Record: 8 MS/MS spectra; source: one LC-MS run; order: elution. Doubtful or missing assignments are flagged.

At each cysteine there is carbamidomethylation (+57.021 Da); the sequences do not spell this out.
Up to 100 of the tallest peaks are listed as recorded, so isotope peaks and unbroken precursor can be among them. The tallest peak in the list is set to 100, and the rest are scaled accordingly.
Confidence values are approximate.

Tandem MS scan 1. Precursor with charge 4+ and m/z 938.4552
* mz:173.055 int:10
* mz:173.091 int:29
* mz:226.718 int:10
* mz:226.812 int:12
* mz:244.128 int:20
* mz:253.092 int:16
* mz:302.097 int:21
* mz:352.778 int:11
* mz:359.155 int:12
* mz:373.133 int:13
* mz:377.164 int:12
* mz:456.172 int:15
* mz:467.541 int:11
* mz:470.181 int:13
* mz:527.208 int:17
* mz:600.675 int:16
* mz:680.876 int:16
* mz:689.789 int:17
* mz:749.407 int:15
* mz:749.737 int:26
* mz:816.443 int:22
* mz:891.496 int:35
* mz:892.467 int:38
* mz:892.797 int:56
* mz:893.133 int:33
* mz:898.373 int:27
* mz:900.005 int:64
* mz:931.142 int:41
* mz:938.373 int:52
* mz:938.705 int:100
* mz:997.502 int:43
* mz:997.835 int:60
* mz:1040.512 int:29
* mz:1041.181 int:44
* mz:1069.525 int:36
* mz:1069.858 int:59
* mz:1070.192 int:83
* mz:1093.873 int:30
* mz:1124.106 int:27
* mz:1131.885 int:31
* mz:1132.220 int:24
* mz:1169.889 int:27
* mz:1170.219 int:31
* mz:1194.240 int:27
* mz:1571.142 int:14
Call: TAADDASEEADGGDTVTASSTPAAAKPAPGARPARPSGAR - fairly high
Elemental formula: C152H248N50O61; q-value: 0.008; Order not fixed by the main ion series: T1-A2, D5-A6, E9-D11, G12-V16, T17-T21, P22-K26, P27-R40
Peak assignments:
680.876  y14++
900.005  y19++
749.407  y24+++
892.467  y29+++
997.502  y32+++
1040.512  y33+++
1069.525  y34+++
1169.889  y37+++
173.091  b2
244.128  b3
359.155  b4
891.496  y19-NH3++
456.172  b5-H2O
527.208  b6-H2O
173.055  int. DG
302.097  int. ADD
373.133  int. AADD
749.737  y24+++ isotope
892.797  y29+++ isotope
893.133  y29+++ 2nd isotope
997.835  y32+++ isotope
1069.858  y34+++ isotope
1070.192  y34+++ 2nd isotope
1170.219  y37+++ isotope

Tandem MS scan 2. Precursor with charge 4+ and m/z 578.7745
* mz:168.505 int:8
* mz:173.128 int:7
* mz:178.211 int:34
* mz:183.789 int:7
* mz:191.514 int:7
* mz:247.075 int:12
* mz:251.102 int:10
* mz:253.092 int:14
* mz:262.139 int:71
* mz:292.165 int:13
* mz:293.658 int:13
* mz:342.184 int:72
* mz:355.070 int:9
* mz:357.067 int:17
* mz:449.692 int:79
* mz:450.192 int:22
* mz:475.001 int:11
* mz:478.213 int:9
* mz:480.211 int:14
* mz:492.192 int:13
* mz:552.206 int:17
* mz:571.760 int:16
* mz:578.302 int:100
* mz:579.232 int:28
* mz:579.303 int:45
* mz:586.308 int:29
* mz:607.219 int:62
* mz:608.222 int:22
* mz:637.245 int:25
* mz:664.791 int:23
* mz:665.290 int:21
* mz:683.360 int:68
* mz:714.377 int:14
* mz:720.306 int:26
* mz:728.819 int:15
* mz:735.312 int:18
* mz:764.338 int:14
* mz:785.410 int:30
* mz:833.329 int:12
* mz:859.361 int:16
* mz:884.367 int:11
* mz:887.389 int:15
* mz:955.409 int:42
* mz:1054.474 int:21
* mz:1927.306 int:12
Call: KSAEQVAAAQADYEKEM(+15.99)AEAR - fairly high
Elemental formula: C95H154N28O37S; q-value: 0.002; Order not fixed by the main ion series: K1-A7, A11-D12, Y13-R21
Peak assignments:
571.760  y9++
664.791  y11++
728.819  y12++
764.338  y13++
714.377  b7
785.410  b8
720.306  y12-NH3++
665.290  y11++ isotope
Another precursor seems to contribute: ATGHITDSGDVPPWQR (3+, m/z 579.62): y4 586.308, y5 683.360, b10 955.409, b11 1054.474

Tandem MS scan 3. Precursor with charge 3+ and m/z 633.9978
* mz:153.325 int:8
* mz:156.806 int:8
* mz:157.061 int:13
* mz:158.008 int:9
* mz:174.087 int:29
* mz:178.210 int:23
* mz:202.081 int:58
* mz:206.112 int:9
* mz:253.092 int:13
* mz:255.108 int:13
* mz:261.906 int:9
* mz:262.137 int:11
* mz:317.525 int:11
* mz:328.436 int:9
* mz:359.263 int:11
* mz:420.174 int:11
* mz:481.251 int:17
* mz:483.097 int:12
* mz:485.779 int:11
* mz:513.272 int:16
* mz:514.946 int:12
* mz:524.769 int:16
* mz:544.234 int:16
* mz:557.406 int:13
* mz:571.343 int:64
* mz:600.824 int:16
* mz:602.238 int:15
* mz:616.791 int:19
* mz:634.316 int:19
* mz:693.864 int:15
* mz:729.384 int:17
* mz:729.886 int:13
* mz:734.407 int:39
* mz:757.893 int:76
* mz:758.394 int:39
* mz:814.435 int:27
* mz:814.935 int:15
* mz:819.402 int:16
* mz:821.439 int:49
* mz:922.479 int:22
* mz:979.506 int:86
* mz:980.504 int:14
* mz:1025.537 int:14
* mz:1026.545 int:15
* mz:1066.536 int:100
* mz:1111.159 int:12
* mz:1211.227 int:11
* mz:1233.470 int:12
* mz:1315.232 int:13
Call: GSQLGAWASQQSRPIASR - fairly high
Elemental formula: C80H130N28O26; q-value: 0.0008; Order not fixed by the main ion series: G1-Q3, A8-R18
Peak assignments:
600.824  y11++
693.864  y12++
729.384  y13++
757.893  y14++
814.435  y15++
513.272  y9-NH3++
255.108  b3-H2O
729.886  y13++ isotope
758.394  y14++ isotope
814.935  y15++ isotope

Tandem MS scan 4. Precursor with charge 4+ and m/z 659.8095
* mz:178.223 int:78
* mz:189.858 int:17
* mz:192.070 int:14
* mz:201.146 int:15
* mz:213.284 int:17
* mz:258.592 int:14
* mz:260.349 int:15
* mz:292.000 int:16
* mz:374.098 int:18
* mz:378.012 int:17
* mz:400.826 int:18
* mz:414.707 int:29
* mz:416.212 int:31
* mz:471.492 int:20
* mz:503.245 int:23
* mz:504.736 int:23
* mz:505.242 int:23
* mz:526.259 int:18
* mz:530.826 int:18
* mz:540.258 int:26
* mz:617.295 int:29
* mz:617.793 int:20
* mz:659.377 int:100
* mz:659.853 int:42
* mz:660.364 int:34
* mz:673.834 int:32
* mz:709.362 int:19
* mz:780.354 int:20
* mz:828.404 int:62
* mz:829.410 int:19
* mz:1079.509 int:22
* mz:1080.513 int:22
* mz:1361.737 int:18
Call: HAKGEEGAEVAPGLAEDM(+15.99)PEVSPDGK - fairly high
Elemental formula: C110H174N30O43S; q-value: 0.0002; Order not fixed by the main ion series: H1-A8, E9-V10, P12-G13, E16-M18, P19-V21, P23-K26
Peak assignments:
416.212  y4
503.245  y5
828.404  y8
414.707  y8++
780.354  b8
504.736  b10++
1079.509  b11
540.258  b11++
617.295  b13++
673.834  b14++
709.362  b15++
505.242  b10++ isotope
617.793  b13++ isotope
829.410  y8 isotope
1080.513  b11 isotope

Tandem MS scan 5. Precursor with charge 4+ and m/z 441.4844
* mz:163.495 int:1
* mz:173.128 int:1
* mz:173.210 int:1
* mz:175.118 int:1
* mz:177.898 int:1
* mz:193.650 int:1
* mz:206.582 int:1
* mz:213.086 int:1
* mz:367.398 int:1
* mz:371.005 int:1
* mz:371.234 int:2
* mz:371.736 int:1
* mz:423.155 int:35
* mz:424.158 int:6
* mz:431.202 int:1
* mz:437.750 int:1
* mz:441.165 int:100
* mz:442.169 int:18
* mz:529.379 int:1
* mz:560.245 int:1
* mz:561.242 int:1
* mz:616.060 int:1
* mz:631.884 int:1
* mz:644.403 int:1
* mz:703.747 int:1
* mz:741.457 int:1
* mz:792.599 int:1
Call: EYRELEAMPDLIKR - fairly high
Elemental formula: C77H127N21O24S; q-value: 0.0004; Order not fixed by the main ion series: E1-M8, L11-K13
Peak assignments:
175.118  y1
529.379  y4
644.403  y5
741.457  y6
371.234  y6++
431.202  b3-H2O
560.245  b4-H2O
371.736  y6++ isotope

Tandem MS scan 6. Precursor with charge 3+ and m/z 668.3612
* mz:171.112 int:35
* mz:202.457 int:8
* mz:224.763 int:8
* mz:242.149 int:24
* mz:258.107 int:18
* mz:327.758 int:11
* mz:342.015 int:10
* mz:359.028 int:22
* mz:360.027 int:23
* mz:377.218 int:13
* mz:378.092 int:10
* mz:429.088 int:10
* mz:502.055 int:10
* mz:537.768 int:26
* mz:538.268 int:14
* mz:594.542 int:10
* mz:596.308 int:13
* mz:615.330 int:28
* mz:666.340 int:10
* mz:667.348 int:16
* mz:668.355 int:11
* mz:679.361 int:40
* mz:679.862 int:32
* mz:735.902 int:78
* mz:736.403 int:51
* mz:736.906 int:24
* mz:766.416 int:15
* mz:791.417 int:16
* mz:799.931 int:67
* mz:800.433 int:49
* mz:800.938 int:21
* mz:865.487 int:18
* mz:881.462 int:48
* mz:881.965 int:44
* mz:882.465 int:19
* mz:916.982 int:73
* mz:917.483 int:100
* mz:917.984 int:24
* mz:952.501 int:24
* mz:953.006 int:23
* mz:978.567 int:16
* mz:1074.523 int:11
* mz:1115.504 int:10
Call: VAAYQLQAALRDQETAVR - fairly high
Elemental formula: C86H143N27O28; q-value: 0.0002; Order not fixed by the main ion series: A8-R18
Peak assignments:
615.330  y11++
679.361  y12++
735.902  y13++
799.931  y14++
881.462  y15++
916.982  y16++
952.501  y17++
171.112  b2
242.149  b3
791.417  y14-NH3++
668.355  p+++
258.107  int. QE
679.862  y12++ isotope
736.403  y13++ isotope
736.906  y13++ 2nd isotope
800.433  y14++ isotope
800.938  y14++ 2nd isotope
881.965  y15++ isotope
882.465  y15++ 2nd isotope
917.483  y16++ isotope
917.984  y16++ 2nd isotope
953.006  y17++ isotope

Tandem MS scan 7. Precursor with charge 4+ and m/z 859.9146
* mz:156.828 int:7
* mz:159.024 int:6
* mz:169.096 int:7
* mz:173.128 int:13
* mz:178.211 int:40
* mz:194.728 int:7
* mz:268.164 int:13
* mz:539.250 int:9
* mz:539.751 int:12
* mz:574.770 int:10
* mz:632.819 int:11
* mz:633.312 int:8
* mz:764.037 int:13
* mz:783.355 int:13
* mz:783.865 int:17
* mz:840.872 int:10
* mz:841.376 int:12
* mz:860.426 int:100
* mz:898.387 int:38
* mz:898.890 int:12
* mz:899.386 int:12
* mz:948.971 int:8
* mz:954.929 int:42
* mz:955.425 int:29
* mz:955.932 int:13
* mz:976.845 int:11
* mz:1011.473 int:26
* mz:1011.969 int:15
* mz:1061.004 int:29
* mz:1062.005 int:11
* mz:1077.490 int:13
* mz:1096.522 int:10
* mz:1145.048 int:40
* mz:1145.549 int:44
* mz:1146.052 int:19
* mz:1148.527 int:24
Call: ADAPEGHLSQAAPAVLLDDGEDIEYADREGVGR - fairly high
Elemental formula: C145H226N42O55; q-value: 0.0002; Order not fixed by the main ion series: A1-A11, G20-D22, I23-R33
Peak assignments:
632.819  y11++
783.355  y14++
840.872  y15++
898.387  y16++
954.929  y17++
1011.473  y18++
1061.004  y19++
1096.522  y20++
1145.048  y21++
1077.490  b11
539.250  b11++
1148.527  b12
574.770  b12++
169.096  int. AP
268.164  int. PAV
539.751  b11++ isotope
841.376  y15++ isotope
898.890  y16++ isotope
899.386  y16++ 2nd isotope
955.425  y17++ isotope
955.932  y17++ 2nd isotope
1011.969  y18++ isotope
1145.549  y21++ isotope
1146.052  y21++ 2nd isotope

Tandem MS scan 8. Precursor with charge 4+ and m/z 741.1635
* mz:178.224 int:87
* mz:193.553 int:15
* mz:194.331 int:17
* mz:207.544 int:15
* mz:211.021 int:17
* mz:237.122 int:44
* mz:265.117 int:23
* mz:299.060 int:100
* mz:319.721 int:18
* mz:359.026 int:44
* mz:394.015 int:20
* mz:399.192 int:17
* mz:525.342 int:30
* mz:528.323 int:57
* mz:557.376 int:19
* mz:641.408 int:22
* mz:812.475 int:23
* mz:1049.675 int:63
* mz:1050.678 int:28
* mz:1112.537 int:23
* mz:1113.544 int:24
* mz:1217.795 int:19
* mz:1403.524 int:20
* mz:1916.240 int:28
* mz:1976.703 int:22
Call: TYLNFDKIETLGTSSEIPVLVLPAGKR - low
Peak assignments:
528.323  y5
641.408  y6
1049.675  y10
525.342  y10++
812.475  y16++
265.117  b2
237.122  a2
1050.678  y10 isotope

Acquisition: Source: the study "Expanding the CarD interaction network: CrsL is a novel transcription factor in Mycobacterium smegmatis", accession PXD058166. The biological source of the sample is Mycolicibacterium smegmatis. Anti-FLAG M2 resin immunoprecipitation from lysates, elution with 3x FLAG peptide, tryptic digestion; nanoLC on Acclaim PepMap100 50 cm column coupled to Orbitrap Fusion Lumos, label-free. Sample details: material: cells; genotype: wild type (untagged); time: stationary phase (24 h); medium: Middlebrook 7H9 with 0.2% glycerol and 0.05% Tween 80; extract: anti-FLAG immunoprecipitation eluate. Proteins were proteolysed with trypsin. Which instrument and fragmentation? Orbitrap Fusion Lumos and HCD.